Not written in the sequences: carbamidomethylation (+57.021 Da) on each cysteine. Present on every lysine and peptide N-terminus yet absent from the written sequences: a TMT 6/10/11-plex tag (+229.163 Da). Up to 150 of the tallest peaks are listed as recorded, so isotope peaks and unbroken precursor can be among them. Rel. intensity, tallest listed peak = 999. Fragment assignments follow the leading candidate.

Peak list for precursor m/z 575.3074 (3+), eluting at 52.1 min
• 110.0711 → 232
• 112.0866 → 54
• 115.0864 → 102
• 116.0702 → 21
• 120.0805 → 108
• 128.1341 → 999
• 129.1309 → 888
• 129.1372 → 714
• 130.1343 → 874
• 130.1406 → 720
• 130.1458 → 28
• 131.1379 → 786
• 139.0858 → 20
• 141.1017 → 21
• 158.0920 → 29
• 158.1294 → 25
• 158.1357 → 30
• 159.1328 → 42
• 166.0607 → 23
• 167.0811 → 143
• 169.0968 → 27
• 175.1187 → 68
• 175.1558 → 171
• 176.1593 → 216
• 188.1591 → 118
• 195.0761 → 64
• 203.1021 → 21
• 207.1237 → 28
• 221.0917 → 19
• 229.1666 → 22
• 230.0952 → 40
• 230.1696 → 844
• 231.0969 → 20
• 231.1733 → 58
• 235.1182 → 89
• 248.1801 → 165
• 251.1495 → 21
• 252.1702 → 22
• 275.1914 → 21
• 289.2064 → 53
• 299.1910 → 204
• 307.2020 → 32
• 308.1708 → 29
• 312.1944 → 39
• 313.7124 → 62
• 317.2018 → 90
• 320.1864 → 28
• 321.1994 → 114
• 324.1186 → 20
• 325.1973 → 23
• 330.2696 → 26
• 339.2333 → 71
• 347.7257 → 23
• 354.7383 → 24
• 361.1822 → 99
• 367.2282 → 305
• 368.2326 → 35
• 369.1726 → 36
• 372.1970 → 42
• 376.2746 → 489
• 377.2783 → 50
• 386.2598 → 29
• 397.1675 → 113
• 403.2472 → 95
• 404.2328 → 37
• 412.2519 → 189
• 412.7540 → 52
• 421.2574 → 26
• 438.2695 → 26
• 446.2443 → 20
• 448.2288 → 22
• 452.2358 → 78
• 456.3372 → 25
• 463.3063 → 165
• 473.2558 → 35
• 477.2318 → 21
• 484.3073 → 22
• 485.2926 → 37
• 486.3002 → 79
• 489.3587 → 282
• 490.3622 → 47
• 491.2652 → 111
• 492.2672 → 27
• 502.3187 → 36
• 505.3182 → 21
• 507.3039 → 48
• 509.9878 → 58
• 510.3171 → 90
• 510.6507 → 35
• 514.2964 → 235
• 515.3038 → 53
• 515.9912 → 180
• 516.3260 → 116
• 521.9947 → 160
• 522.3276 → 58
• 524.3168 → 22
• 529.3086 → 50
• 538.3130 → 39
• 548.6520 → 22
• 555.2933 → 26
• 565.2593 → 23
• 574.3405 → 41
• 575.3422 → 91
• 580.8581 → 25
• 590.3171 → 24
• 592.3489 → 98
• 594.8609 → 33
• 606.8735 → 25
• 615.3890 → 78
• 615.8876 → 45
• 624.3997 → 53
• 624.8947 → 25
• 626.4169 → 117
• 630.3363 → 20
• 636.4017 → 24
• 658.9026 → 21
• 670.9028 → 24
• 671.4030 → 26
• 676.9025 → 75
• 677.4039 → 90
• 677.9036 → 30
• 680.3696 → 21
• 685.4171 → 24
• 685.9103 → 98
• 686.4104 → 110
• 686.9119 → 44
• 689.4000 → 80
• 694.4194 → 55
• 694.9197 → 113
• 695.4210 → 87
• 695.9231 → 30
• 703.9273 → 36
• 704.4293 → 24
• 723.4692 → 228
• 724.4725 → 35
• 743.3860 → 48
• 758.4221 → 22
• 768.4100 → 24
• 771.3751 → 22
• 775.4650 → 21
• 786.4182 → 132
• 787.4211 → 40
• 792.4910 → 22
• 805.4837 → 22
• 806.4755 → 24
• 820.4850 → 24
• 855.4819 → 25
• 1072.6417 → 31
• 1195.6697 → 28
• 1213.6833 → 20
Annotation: y1 +K 376.2746 | y2 +I 489.3587 | y3 +H 626.4169 | y3^2 313.7124 | y4 +P 723.4692 | b1 +S[+79.9663] 397.1675 | b3 +PA 565.2593 | b4^2 +R 361.1822 | y5-H3PO4 792.4910 | y9-H3PO4^2 615.3890 | b4-H3PO4^2 312.1944 | b6-H3PO4^2 452.2358 | a1 369.1726 | internal PAR 325.1973 | imm(H) 110.0711 | imm(R-NH3) 112.0866 | whole tag 230.1696 | reporter ion 128.1341 | reporter ion 129.1309 | reporter ion 129.1372 | reporter ion 130.1343 | reporter ion 130.1406 | reporter ion 130.1458 | reporter ion 131.1379 | whole tag isotope 231.1733 | y1 isotope 377.2783 | y2 isotope 490.3622 | y9-H3PO4^2 isotope 615.8876 | y4 isotope 724.4725
Likeliest peptide: S[+79.9663]PARIS[+79.9663]PHIK
Match confidence: high
Modifications: phosphorylation on S1 and phosphorylation on S6 | Elemental formula: C65[13C]8H126N18[15N]2O23P2 | Calculated monoisotopic mass: 1722.8989 Da | Explained intensity: 54% | Backbone bonds with an ion: 7 of 9 | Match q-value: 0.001 | Source protein: AT-rich interactive domain-containing protein 4A (ARID4A, P29374) | Neutral mass: 1722.900 Da | Residues the ladder does not order: P2-A3, I5-S6

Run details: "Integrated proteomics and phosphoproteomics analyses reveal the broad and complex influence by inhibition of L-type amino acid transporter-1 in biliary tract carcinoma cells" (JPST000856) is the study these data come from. The material is from Homo sapiens. Sample conditions: strain: KKU-213; material: biliary tract cancer cells; extract: IMAC phosphopeptide enrichment. Proteolysis was carried out with trypsin. Measurements were performed with Q Exactive as the instrument.